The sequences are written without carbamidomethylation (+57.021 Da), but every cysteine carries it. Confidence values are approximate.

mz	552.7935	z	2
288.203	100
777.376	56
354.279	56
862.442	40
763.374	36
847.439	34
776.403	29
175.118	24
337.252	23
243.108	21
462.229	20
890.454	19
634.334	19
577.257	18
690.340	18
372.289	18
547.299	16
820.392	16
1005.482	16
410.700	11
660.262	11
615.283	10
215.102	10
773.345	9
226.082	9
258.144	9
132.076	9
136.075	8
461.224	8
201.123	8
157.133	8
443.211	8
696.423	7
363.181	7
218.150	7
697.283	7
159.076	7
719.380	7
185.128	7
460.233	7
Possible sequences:
1) SAVAGATPFQR (confident)
Modified residues: none
Chemical formula: C48H77N15O15
Theoretical neutral mass: 1103.5724 Da
Precursor error: +0.1 ppm
Explained intensity: 17%
From protein: HTH-type transcriptional repressor KstR (kstR, P96856)
Residues: 103-113
Neutral mass: 1103.572 Da
Assignments:
* 159.076 = b2+
* 175.118 = y1+
* 258.144 = b3+
* 547.299 = y4+
* 719.380 = y6+
* 776.403 = y7+
* 847.439 = y8+

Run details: The sample is from Mycobacterium tuberculosis H37Rv. Cleavage enzyme: trypsin. Mass spectrometer used: Orbitrap Eclipse.